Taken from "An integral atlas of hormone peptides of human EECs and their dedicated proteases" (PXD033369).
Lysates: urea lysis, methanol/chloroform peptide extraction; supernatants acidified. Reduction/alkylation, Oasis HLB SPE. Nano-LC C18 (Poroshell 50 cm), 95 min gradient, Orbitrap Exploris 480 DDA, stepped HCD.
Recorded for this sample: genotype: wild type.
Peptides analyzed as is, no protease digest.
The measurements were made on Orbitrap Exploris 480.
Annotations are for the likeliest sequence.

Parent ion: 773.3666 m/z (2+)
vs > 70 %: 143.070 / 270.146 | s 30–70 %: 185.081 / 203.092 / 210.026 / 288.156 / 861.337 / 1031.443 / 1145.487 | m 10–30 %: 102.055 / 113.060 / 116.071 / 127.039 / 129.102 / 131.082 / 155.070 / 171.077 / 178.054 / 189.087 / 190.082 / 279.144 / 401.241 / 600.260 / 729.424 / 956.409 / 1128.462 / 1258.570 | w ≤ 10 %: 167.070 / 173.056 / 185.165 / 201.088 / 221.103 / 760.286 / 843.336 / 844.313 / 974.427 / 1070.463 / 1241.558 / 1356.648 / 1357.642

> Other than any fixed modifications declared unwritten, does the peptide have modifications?
Yes, namely carbamidomethylation on C9 and carbamidomethylation on C11.

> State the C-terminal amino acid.
Glycine, i.e. G.

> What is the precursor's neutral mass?
Result 1544.719 Da; calc: (m/z − 1.00728) × 2.

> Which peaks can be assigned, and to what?
y2 (190.082) | y5 (600.260) | y6 (760.286) | y7 (861.337) | y8 (974.427) | y9 (1031.443) | y10 (1145.487) | y11 (1258.570) | y12 (1357.642) | b2 (189.087) | b3 (288.156) | b4 (401.241) | b12 (1356.648) | y2-NH3 (173.056) | y7-NH3 (844.313) | y8-H2O (956.409) | y10-NH3 (1128.462) | b2-H2O (171.077) | b3-H2O (270.146)

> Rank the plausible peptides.
1. STVINGITC(+57.02)HC(+57.02)ING (confidence 0.99)

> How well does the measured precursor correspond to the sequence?
Computed m/z 773.3611, giving +7.2 ppm error.

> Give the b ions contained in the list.
b2, b3, b4 and b12.

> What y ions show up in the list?
y2, y5, y6, y7, y8, y9, y10, y11 and y12.